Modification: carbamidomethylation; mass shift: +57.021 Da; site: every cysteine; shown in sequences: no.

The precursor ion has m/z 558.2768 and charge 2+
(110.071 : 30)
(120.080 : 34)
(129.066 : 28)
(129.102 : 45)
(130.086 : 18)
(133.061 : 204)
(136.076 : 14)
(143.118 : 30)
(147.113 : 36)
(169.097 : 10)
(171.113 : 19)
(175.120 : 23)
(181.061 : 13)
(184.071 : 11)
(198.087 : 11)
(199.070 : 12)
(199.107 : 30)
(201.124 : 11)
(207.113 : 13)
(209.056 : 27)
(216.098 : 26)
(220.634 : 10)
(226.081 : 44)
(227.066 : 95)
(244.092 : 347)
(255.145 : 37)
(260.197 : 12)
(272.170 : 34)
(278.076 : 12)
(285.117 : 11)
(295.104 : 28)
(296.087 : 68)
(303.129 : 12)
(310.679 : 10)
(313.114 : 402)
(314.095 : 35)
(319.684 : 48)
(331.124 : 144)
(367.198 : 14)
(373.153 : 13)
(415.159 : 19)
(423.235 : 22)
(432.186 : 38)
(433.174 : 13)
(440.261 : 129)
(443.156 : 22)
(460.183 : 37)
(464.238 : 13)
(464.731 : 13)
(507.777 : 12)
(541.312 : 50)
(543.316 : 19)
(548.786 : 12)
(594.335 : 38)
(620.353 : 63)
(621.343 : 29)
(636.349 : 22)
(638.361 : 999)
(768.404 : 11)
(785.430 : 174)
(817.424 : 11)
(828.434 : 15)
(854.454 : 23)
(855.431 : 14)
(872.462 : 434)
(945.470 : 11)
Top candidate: DQSFPTPAPR, 99%
Modifications: none | Chemical formula: C49H74N14O16 | Bonds covered: 7 of 9 | Protein match: Microtubule-associated protein 6 (Map6, Q7TSJ2) | Protein positions: 707-716 | Measured neutral mass: 1114.539 Da | Order not shown by the fragments: D1-Q2, P7-A8
Matched peaks:
175.12: y1
272.17: y2
440.26: y4
541.31: y5
638.36: y6
319.68: y6^2
785.43: y7
872.46: y8
244.09: b2
331.12: b3
255.15: y2-NH3
423.24: y4-NH3
620.35: y6-H2O
310.68: y6-H2O^2
768.40: y7-NH3
854.45: y8-H2O
855.43: y8-NH3
226.08: b2-H2O
227.07: b2-NH3
313.11: b3-H2O
314.10: b3-NH3
460.18: b4-H2O
216.10: a2
303.13: a3
169.10: internal PA
171.11: internal PT-CO
199.11: internal PT
367.20: internal PTPA
120.08: imm F

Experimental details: The study's record names Homo sapiens and Mus musculus. Conditions of this sample: strain: C57BL/6; material: cerebellum; genotype: Sacs knockout; extract: whole tissue lysate (8 M urea); method: Orbitrap Exploris 480. Proteins were cut into peptides with trypsin. The method of fragmentation was HCD.